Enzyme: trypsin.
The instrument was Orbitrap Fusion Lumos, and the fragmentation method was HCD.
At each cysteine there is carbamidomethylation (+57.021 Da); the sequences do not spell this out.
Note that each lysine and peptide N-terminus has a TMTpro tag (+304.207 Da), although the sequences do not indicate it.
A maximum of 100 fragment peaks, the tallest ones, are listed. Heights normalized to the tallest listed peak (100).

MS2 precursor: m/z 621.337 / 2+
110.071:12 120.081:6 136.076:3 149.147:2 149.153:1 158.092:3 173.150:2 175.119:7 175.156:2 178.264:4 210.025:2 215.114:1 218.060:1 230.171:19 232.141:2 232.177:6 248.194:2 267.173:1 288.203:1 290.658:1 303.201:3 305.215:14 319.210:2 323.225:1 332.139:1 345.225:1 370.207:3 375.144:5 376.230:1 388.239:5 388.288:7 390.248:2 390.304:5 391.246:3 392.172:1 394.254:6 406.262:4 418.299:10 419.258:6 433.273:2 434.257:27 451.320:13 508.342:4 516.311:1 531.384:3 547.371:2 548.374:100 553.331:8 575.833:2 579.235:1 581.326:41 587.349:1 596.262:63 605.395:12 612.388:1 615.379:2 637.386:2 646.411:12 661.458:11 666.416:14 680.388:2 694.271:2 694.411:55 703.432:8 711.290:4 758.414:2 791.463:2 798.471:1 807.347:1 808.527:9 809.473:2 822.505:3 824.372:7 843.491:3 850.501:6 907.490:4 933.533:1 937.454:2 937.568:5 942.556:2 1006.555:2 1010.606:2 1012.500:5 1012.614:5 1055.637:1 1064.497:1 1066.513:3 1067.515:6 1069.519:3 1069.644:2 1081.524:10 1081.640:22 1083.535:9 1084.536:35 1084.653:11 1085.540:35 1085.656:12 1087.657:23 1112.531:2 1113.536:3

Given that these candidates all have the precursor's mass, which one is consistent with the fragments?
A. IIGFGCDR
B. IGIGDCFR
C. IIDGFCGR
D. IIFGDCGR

C
Counting the matched b and y ions gives 5 for A, 3 for B, 11 for C and 8 for D.

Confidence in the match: 0.99
Interpreted peaks:
175.119	y1
232.141	y2
392.172	y3
596.262	y5
711.290	y6
824.372	y7
418.299	b1
531.384	b2
646.411	b3
703.432	b4
850.501	b5
158.092	y1-NH3
215.114	y2-NH3
375.144	y3-NH3
579.235	y5-NH3
807.347	y7-NH3
390.304	a1
822.505	a5
120.081	immonium F
305.215	tag ion